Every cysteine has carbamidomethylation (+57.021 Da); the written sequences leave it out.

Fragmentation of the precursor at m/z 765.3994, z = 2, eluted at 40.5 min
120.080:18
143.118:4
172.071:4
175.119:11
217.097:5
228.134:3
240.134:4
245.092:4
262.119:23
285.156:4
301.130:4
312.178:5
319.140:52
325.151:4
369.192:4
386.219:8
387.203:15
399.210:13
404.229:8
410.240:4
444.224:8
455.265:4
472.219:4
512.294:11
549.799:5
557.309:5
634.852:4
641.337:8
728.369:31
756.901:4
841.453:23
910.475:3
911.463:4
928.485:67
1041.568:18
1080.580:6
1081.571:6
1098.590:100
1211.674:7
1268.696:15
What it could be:
#1 FNGIGLSLSEISHR, 90%
Monoisotopic mass: 1528.7998 Da
Mass error: -10.2 ppm
Intensity explained: 86%
Bonds covered: 12 of 13
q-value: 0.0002
Protein: Phosphoserine aminotransferase (serC, A0A2D3L5L3)
Protein positions: 28-41
Protein's organism: Prevotella intermedia
Measured neutral mass: 1528.784 Da
Peak assignments: 120.08 imm F, 172.07 int(NG), 175.12 y1, 228.13 int(GIG), 245.09 b2-NH3, 262.12 b2, 285.16 int(NGI), 301.13 b3-H2O, 312.18 y2, 319.14 b3, 399.21 y3, 472.22 b5-NH3, 512.29 y4, 549.80 y10^2, 634.85 y12^2, 641.34 y5, 728.37 y6, 756.90 p-NH3^2, 841.45 y7, 910.48 y8-H2O, 911.46 y8-NH3, 928.49 y8, 1041.57 y9, 1080.58 y10-H2O, 1081.57 y10-NH3, 1098.59 y10, 1211.67 y11, 1268.70 y12

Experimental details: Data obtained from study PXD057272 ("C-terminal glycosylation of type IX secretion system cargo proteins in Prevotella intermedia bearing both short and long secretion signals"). Organism of origin: Prevotella intermedia ATCC 25611 = DSM 20706. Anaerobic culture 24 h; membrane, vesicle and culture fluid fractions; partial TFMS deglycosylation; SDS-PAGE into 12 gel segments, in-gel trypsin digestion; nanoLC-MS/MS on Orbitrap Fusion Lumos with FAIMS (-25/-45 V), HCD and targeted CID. Conditions of this sample: strain: ATCC 25611; medium: brain-heart infusion and tryptic soy broth with hemin, vitamin K and cysteine; time: 24 h growth. Digestion: trypsin. Acquisition instrument: Orbitrap Fusion Lumos.